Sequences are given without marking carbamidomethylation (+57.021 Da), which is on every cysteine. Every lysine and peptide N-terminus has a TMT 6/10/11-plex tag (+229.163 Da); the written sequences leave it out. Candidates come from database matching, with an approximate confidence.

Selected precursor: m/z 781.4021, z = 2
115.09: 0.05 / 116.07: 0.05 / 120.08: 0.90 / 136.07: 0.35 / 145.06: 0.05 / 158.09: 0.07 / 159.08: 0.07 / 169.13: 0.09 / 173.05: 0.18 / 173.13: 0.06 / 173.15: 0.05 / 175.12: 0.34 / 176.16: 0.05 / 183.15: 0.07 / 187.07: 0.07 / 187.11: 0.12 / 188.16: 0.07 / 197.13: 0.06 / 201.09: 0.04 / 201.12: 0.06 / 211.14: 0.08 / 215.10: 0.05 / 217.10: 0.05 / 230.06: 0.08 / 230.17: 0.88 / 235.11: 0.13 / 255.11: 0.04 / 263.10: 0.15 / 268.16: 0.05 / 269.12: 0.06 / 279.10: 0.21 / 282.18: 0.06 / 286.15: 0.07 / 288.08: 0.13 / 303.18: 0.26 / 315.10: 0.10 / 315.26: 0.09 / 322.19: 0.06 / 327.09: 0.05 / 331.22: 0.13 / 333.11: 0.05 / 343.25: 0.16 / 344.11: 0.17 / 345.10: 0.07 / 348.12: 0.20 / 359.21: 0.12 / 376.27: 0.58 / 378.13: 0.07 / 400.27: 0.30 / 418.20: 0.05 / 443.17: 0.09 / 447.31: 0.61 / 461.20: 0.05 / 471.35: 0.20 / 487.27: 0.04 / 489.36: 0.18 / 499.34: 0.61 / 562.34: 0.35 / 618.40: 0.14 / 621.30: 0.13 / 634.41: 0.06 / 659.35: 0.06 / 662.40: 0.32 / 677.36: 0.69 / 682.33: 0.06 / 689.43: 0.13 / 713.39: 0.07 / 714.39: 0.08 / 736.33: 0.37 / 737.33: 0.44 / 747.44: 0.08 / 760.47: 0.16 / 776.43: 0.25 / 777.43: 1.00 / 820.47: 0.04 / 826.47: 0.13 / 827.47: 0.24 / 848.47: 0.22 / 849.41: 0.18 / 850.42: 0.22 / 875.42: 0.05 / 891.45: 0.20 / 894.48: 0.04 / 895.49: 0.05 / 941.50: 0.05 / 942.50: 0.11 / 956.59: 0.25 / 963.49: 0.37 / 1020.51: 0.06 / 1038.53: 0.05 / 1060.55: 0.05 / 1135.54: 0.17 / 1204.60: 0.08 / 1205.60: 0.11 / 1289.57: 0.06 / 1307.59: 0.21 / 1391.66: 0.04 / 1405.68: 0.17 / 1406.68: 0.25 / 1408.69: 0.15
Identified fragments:
ion	m/z
y1 +R	175.12
y2 +Q	303.18
y6	713.39
y7 +L	826.47
y8 +D	941.50
b1 +E	359.21
b3 +FD	621.30
b4 +D	736.33
b5 +L	849.41
y1-NH3	158.09
y2-NH3	286.15
a1	331.22
imm F	120.08
tag ion	230.17
Candidate: EFDDLPLAEQR [99%]
Modified residues: only the fixed ones
Precursor error: -5.8 ppm
Backbone bonds with an ion: 6 of 10
Precursor neutral mass: 1560.790 Da
Order not fixed by the main ion series: F2-D3, P6-E9

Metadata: Enzyme: trypsin. Ions fragmented via HCD.